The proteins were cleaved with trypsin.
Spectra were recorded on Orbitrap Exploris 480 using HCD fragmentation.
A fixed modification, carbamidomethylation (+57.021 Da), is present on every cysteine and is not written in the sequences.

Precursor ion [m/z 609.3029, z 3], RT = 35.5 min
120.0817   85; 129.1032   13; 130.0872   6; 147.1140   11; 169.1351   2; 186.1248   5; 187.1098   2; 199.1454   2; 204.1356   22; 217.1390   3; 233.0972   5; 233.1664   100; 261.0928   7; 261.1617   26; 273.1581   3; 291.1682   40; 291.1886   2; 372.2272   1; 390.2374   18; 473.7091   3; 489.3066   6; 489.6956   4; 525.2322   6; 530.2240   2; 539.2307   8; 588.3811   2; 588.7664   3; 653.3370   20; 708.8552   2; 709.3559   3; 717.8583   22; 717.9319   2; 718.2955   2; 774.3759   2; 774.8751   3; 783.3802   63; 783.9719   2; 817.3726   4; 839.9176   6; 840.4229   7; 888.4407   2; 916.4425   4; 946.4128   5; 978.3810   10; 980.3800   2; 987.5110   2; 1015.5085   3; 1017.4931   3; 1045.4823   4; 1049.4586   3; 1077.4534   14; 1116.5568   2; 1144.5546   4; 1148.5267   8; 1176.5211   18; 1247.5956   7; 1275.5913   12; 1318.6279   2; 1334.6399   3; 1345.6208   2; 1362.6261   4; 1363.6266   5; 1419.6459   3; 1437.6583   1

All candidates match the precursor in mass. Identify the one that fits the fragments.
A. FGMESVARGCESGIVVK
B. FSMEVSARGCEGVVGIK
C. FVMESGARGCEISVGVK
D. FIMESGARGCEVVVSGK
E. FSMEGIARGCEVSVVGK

(D)

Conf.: very high
Peak labels: y(1) at 147.11, y(2) at 204.14, y(3) at 291.17, y(4) at 390.24, y(5) at 489.31, y(6) at 588.38, y(13) 2+ at 653.34, y(14) 2+ at 717.86, y(15) 2+ at 783.38, y(16) 2+ at 839.92, b(2) at 261.16, y(1)-H2O at 129.10, y(1)-NH3 at 130.09, y(2)-H2O at 186.12, y(2)-NH3 at 187.11, y(3)-H2O at 273.16, y(4)-H2O at 372.23, y(14)-H2O 2+ at 708.86, y(15)-H2O 2+ at 774.38, b(13)-NH3 at 1419.65, a(2) at 233.17, int. VV at 199.15, int. ME-CO at 233.10, int. ME at 261.09, F immonium at 120.08, y(14)-H2O 2+ iso1 at 709.36, y(15)-H2O 2+ iso1 at 774.88, y(16) 2+ iso1 at 840.42